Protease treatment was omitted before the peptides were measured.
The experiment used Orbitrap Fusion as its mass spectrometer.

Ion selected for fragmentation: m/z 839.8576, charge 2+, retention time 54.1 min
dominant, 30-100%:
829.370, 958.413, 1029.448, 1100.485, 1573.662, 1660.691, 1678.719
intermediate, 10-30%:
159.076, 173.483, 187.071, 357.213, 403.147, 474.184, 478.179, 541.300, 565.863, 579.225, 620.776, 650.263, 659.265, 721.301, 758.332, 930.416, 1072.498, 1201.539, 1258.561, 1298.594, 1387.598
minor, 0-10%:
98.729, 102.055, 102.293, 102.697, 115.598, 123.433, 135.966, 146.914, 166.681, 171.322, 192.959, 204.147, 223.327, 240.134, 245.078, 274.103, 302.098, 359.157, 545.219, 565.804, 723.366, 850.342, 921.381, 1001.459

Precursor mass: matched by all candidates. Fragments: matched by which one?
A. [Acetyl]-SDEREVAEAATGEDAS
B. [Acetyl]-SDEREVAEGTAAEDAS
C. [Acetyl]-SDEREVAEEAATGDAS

A, which is [Acetyl]-SDEREVAEAATGEDAS. The b and y ion matches total 17 for A, 11 for B and 10 for C.

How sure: firm
Marked peaks:
* 478.18 = y5+
* 579.23 = y6+
* 650.26 = y7+
* 721.30 = y8+
* 850.34 = y9+
* 921.38 = y10+
* 245.08 = b2+
* 659.27 = b5+
* 758.33 = b6+
* 829.37 = b7+
* 958.41 = b8+
* 1029.45 = b9+
* 1100.49 = b10+
* 1201.54 = b11+
* 1258.56 = b12+
* 1387.60 = b13+
* 1573.66 = b15+
* 159.08 = y2-H2O+
* 274.10 = y3-H2O+
* 403.15 = y4-H2O+
* 620.78 = b12-H2O++
* 102.06 = a1+
* 930.42 = a8+
* 1001.46 = a9+
* 1072.50 = a10+
* 187.07 = internal GE
* 302.10 = internal GED
* 359.16 = internal ATGE